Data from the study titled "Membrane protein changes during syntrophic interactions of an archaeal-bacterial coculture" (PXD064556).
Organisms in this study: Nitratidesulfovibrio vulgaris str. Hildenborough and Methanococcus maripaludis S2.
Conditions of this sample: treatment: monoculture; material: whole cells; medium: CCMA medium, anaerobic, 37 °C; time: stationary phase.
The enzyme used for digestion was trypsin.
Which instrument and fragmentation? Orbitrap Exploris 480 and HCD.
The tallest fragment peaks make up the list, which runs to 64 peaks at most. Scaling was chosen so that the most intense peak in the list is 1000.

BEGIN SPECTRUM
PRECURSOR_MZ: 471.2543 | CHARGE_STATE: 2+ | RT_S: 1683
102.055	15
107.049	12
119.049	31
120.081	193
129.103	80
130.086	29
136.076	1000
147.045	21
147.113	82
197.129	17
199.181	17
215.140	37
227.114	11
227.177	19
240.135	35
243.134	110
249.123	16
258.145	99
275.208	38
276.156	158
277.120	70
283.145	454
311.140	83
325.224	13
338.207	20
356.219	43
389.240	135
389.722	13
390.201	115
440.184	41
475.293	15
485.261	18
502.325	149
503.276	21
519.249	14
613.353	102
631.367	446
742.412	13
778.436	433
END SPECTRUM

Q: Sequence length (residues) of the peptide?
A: 7 amino acid residues.

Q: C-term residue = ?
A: Lysine, symbol K.

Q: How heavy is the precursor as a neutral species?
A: The neutral mass is 940.494 Da, from (m/z − 1.00728) × 2.

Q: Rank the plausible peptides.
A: YFELIEK (very strong, 99%)

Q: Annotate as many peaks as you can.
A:
immonium E 102.06
immonium F 120.08
y1-18 129.10
y1-17 130.09
immonium Y 136.08
y1 147.11
int(LI-28) 199.18
int(EL-28) 215.14
int(LI) 227.18
int(EL) 243.13
int(FE-28) 249.12
y2-18 258.15
y2 276.16
int(FE) 277.12
a2 283.15
b2 311.14
int(ELI-18) 338.21
int(ELI) 356.22
y3 389.24
y6^2 389.72
int(FEL) 390.20
b3 440.18
int(ELIE) 485.26
y4 502.33
y5-18 613.35
y5 631.37
y6 778.44

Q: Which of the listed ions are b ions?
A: b2 and b3.

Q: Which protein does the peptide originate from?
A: Lysine--tRNA ligase (lysS, P0CW67, Methanococcus maripaludis), residues 335 to 341.

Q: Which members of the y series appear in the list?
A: y1, y2, y3, y4, y5 and y6.

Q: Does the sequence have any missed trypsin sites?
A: Missed cleavages: none.